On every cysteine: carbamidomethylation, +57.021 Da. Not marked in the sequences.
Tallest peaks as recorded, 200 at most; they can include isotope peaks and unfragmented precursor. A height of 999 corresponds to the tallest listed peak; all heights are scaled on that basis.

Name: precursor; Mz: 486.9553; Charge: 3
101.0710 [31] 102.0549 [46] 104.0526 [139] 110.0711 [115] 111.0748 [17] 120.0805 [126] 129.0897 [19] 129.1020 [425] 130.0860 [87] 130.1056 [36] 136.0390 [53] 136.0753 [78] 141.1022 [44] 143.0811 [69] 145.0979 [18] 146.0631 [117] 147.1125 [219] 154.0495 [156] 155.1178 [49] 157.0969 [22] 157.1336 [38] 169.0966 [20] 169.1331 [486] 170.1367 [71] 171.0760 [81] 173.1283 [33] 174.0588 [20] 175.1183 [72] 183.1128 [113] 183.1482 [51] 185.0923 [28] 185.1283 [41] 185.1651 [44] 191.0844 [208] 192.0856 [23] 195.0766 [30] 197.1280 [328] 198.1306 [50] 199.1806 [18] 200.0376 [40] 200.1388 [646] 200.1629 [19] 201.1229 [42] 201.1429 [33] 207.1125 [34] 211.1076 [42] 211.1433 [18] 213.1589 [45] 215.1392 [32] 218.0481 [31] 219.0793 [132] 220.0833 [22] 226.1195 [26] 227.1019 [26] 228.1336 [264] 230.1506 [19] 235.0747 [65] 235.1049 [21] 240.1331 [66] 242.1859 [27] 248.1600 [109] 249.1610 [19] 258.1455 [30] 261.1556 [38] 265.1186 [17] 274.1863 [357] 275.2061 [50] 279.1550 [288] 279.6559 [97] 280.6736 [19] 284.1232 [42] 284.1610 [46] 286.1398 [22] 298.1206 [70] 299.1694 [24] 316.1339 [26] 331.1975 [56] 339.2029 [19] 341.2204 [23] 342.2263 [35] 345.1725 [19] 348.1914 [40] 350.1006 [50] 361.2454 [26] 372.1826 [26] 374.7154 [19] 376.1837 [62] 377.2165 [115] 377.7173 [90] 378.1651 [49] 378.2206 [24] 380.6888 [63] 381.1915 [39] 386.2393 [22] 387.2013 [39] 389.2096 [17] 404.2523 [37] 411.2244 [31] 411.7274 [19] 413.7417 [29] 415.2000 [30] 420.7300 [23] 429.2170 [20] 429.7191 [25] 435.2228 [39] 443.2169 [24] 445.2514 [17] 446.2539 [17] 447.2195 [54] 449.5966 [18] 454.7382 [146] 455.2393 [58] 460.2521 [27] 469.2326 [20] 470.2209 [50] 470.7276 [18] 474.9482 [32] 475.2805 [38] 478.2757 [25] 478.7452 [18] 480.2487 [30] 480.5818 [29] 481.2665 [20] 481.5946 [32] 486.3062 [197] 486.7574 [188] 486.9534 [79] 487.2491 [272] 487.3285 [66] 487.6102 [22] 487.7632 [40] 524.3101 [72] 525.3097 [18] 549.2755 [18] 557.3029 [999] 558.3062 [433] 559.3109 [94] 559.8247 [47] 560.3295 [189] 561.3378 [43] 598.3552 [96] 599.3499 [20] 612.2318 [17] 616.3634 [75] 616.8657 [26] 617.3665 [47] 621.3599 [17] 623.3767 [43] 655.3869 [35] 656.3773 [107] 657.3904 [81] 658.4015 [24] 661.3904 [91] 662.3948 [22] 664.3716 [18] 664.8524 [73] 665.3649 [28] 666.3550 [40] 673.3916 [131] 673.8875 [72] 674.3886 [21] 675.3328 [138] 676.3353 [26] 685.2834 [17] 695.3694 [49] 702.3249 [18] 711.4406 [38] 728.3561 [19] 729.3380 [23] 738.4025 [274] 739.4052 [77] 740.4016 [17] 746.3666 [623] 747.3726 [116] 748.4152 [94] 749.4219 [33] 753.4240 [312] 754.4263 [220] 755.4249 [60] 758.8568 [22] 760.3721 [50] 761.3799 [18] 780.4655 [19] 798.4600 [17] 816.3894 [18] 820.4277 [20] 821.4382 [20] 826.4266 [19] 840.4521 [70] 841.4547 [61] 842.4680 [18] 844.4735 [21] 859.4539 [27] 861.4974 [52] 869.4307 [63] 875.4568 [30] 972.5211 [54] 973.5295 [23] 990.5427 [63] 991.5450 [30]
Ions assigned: 102.0549 is imm(E), 129.1020 is y1-H2O, 130.0860 is y1-NH3, 130.1056 is y1-H2O isotope, 147.1125 is y1, 200.1388 is a2, 201.1429 is a2 isotope, 211.1076 is b2-NH3, 228.1336 is b2, 240.1331 is int(TGV-H2O), 258.1455 is int(TGV), 275.2061 is y2, 280.6736 is y5^2+, 286.1398 is int(GVE), 331.1975 is y6^2+, 341.2204 is b3, 374.7154 is y7^2+, 386.2393 is y3-H2O, 404.2523 is y3, 486.9534 is precursor^3+, 559.8247 is y10^2+, 560.3295 is y5, 561.3378 is y5 isotope, 598.3552 is b5, 616.3634 is y11^2+, 616.8657 is y11^2+ isotope, 661.3904 is y6, 662.3948 is y6 isotope, 664.3716 is y12-H2O^2+, 673.3916 is y12^2+, 673.8875 is y12^2+ isotope, 674.3886 is y12^2+ 2nd isotope, 711.4406 is b6, 748.4152 is y7, 749.4219 is y7 isotope, 780.4655 is b7-H2O, 798.4600 is b7, 844.4735 is y8-NH3, 861.4974 is y8, 972.5211 is y9-H2O, 973.5295 is y9-H2O isotope, 990.5427 is y9, 991.5450 is y9 isotope
Top candidate: LNLKEISTGVEKK
Match confidence: secure, 99%
Also possible: -
Modified residues: none; Formula: C64H115N17O21; From protein: Chaperone protein DnaJ (dnaJ, A0A412XUR8); Position in protein: 143-155; Taxon: Bacteroides intestinalis
Likely also present: MSPVPADVR, 2+, precursor 486.25. Ions: 175.1183 is y1, 219.0793 is b2, 274.1863 is y2, 316.1339 is b3, 415.2000 is b4, 460.2521 is y4, 557.3029 is y5, 753.4240 is y7, 840.4521 is y8

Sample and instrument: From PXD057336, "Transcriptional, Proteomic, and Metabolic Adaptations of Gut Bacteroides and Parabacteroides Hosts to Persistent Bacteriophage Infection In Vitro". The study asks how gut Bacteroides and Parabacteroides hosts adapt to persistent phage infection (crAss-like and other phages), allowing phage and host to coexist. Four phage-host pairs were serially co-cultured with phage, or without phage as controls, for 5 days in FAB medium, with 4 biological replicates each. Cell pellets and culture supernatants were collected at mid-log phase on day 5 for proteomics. Proteolytic enzyme: trypsin. Fragmentation by HCD; spectra measured on Orbitrap Exploris 480.